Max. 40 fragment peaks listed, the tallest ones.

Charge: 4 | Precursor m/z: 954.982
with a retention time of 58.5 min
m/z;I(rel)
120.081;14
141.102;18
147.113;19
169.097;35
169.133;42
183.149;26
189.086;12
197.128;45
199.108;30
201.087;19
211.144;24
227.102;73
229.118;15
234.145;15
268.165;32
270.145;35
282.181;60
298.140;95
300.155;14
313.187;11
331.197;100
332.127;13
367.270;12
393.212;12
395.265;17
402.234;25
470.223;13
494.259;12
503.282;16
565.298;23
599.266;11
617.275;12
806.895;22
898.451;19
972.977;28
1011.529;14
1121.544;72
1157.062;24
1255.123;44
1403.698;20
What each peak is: 147.113 is y1 +K, 234.145 is y2 +S, 331.197 is y3 +P, 402.234 is y4 +A, 503.282 is y5 +T, 972.977 is y18++, 1121.544 is y21++ +PAE, 1157.062 is y22++ +A, 1255.123 is y24++ +PV, 1403.698 is y27++ +PEA, 189.086 is b2 +ST, 617.275 is b6, 898.451 is b9 +PIA, 1011.529 is b10 +L, 313.187 is y3-H2O, 270.145 is b3-H2O, 470.223 is b5-H2O, 599.266 is b6-H2O, 141.102 is int AP-CO, 169.097 is int AP, 169.133 is int PV-CO, 183.149 is int PI-CO, 197.128 is int PV, 199.108 is int EP-CO, 201.087 is int EA, 211.144 is int PI, 227.102 is int EP, 229.118 is int VE, 268.165 is int APV, 282.181 is int PIA, 298.140 is int AEP, 300.155 is int VEA, 395.265 is int PIAL, 494.259 is int PEAPV, 565.298 is int PEAPVA
Match: STVEAEPIALPEAPVAPAEPSTDREDVETALQTAPSK 0.90
Backbone bonds with an ion: 13 of 36; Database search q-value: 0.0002; Taxon: Synechococcus elongatus; Order not shown by the fragments: S1-T2, V3-E6, P7-A9, P11-A13, P14-V15, P17-E19, P20-Q32

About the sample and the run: Organism(s): Synechococcus elongatus PCC 7942 = FACHB-805. Sample details: strain: PCC 7942; material: isolated thylakoid membranes; genotype: wild type; medium: BG11; treatment: growth light (40 µmol photons m-2 s-1); time: 14 days. Peptides were produced with trypsin as the protease. The instrument was Q Exactive.